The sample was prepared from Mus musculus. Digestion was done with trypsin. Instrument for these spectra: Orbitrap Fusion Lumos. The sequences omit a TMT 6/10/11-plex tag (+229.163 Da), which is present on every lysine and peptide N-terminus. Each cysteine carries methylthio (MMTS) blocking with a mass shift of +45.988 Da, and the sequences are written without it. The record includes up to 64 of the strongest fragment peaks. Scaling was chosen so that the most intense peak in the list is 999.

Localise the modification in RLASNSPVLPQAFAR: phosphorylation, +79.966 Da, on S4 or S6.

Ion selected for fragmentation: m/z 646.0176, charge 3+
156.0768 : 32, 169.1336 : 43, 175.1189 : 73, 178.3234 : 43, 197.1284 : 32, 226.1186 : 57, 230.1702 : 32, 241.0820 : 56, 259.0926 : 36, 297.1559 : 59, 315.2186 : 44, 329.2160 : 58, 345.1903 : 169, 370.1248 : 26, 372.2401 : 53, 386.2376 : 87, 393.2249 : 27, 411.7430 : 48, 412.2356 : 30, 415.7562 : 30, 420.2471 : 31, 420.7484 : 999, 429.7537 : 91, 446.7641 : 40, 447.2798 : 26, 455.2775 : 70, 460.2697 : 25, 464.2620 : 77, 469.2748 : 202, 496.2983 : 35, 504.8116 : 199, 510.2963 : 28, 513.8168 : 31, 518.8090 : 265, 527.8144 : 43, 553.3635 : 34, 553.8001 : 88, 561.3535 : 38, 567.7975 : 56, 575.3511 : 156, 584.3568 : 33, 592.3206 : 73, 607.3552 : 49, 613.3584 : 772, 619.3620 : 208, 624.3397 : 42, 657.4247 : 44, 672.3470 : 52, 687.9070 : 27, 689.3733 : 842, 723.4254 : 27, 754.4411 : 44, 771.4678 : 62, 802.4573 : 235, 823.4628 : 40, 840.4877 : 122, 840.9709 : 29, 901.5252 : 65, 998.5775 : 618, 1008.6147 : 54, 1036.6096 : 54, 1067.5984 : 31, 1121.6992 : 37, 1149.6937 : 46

The signal assigned to b_4^2 at 329.2160, b_5^2 at 386.2376 and b_5 at 771.4678 is compatible with S6 and not with S4. S6 is the site: RLASNS(+79.97)PVLPQAFAR.

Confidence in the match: 99%
Annotation:
m/z 169.1336: int. PV-CO
m/z 175.1189: y_1
m/z 197.1284: int. PV
m/z 226.1186: int. PQ
m/z 230.1702: tag ion
m/z 297.1559: int. PQA
m/z 329.2160: b_4^2
m/z 345.1903: y_6^2
m/z 386.2376: b_5^2
m/z 393.2249: y_3
m/z 420.7484: b_6-H3PO4^2
m/z 464.2620: y_4
m/z 469.2748: b_7-H3PO4^2
m/z 518.8090: b_8-H3PO4^2
m/z 553.3635: b_3-NH3
m/z 567.7975: b_8^2
m/z 575.3511: b_9-H3PO4^2
m/z 592.3206: y_5
m/z 613.3584: p-H3PO4^3
m/z 624.3397: b_9^2
m/z 657.4247: b_4
m/z 672.3470: y_6-NH3
m/z 687.9070: b_11-H3PO4^2
m/z 689.3733: y_6
m/z 723.4254: b_12-H3PO4^2
m/z 754.4411: b_5-NH3
m/z 771.4678: b_5
m/z 802.4573: y_7
m/z 840.4877: b_6-H3PO4
m/z 901.5252: y_8
m/z 998.5775: y_9
m/z 1036.6096: b_8-H3PO4
m/z 1067.5984: y_10-H3PO4
m/z 1149.6937: b_9-H3PO4